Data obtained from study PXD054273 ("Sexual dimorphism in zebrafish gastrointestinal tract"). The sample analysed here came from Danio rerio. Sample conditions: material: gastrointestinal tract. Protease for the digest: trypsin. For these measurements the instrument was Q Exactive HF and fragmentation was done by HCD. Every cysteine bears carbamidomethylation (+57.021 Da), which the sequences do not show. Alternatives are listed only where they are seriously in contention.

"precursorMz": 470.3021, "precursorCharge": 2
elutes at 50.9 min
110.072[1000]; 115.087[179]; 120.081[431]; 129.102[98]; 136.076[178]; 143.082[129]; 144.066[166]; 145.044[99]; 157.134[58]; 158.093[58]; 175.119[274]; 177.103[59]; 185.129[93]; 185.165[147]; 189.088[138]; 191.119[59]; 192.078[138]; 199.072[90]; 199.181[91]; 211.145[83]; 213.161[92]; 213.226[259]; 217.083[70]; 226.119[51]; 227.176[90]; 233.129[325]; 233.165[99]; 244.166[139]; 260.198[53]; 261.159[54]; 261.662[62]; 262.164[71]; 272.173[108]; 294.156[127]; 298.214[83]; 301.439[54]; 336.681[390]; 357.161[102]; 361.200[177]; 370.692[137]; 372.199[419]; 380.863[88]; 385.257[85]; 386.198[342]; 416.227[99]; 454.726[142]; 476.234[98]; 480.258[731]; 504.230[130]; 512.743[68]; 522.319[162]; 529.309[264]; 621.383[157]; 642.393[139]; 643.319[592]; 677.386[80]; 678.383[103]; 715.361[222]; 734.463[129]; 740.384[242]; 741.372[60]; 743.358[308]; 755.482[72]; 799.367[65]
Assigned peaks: 175.119 is y1 +R; 416.227 is y4 +SPG; 529.309 is y5 +L; 642.393 is y6 +L; 755.482 is y7 +L; 185.129 is b2 +LA; 298.214 is b3 +L; 158.093 is y1-NH3; 157.134 is a2
Candidate: LALLLSPGR
Match confidence: 0.90
PTMs: none
Molecular formula: C43H78N12O11
Share of listed intensity explained: 10%
Bonds covered: 5 of 8
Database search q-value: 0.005